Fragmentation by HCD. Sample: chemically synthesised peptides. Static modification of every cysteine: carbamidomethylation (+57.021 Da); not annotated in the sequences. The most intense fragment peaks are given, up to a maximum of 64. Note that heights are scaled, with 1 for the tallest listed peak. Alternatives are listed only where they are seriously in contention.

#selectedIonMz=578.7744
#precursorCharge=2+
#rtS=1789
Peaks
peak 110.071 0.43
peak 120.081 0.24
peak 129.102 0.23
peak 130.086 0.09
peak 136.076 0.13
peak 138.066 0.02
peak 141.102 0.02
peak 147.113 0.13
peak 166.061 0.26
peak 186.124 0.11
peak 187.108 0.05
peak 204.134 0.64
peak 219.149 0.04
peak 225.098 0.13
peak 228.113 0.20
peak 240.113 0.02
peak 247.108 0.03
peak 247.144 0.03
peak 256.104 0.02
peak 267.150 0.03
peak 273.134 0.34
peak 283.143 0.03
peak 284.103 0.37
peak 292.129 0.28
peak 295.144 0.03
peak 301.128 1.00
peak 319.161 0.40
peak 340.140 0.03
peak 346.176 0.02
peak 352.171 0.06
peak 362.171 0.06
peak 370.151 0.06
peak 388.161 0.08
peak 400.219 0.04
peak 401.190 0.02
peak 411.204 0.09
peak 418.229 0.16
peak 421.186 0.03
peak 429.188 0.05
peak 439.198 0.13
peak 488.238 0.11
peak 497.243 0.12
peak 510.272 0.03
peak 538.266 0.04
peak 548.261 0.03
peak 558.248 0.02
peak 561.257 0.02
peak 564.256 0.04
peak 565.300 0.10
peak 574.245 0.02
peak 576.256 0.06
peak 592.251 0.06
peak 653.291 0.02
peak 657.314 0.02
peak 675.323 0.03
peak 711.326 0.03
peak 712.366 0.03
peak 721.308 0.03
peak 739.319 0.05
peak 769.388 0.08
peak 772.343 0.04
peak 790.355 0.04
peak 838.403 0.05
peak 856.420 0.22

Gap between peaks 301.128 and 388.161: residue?
The match is serine (S): gap 87.033, residue mass 87.032.

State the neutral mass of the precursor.
Neutral mass = 2 × (m/z − 1.00728) = 1155.534 Da.

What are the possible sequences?
YHSGFFVDGK, probability 0.99

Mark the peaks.
301.13	b2
204.13	y2
110.07	imm(H)
319.16	y3
273.13	a2
292.13	int. SGF
120.08	imm(F)
129.10	y1-H2O
856.42	y8
418.23	y4
439.20	int. SGFF
225.10	int. HS
147.11	y1
136.08	imm(Y)
497.24	y9^2
488.24	y9-H2O^2
186.12	y2-H2O
565.30	y5
130.09	y1-NH3
388.16	b3
769.39	y7
370.15	b3-H2O
362.17	int. FVD
592.25	b5
429.19	int. HSGF
739.32	b6
187.11	y2-NH3
219.15	int. FV-CO
400.22	y4-H2O
564.26	a5
295.14	int. FF
721.31	b6-H2O
712.37	y6
247.14	int. FV
711.33	a6
267.15	int. FF-CO
574.25	b5-H2O

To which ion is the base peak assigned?
m/z 301.128 is assigned as b2, that is, the first 2 residues (YH), charge 1+.